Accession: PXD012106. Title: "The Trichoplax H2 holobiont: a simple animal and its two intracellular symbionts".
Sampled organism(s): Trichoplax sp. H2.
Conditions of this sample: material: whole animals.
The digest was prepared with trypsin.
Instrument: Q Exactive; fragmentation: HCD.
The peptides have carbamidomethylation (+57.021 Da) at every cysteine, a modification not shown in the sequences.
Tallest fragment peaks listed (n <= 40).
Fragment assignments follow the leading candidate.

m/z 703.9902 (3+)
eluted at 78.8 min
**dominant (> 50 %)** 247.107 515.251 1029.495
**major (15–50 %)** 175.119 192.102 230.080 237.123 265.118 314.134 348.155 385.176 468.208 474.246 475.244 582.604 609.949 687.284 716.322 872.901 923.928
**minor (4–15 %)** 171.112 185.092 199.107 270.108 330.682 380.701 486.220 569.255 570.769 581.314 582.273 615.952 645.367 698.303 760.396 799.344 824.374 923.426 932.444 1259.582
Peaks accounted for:
m/z 175.119: y1 +R
m/z 645.367: y5
m/z 760.396: y6 +D
m/z 380.701: y6^2+
m/z 932.444: y8 +GD
m/z 1029.495: y9 +P
m/z 515.251: y9^2+
m/z 1259.582: y11 +TE
m/z 824.374: y15^2+
m/z 872.901: y16^2+ +P
m/z 582.273: y16^3+
m/z 923.426: y17^2+ +T
m/z 615.952: y17^3+
m/z 265.118: b2 +YT
m/z 570.769: y10-18^2+
m/z 247.107: b2-18
m/z 348.155: b3-18
m/z 237.123: a2
m/z 171.112: internal-TP-28
m/z 199.107: internal-TP
m/z 270.108: internal-PGD
m/z 314.134: internal-PTD
m/z 486.220: internal-PTDAT
m/z 582.604: y16^3+ M+1
m/z 923.928: y17^2+ M+1
Proposed peptide: YTTPTDATTEPGDDENVKR
Match confidence: 99%
Calculated monoisotopic mass: 2108.9498 Da | Bonds covered: 9 of 18 | Source protein: Guanine nucleotide-binding protein G(s) subunit alpha (TRIADDRAFT_35829, B3RVD7) | Protein positions: 298-316 | Order not shown by the fragments: Y1-T2, T5-T8, T9-E10, G12-D13, E15-K18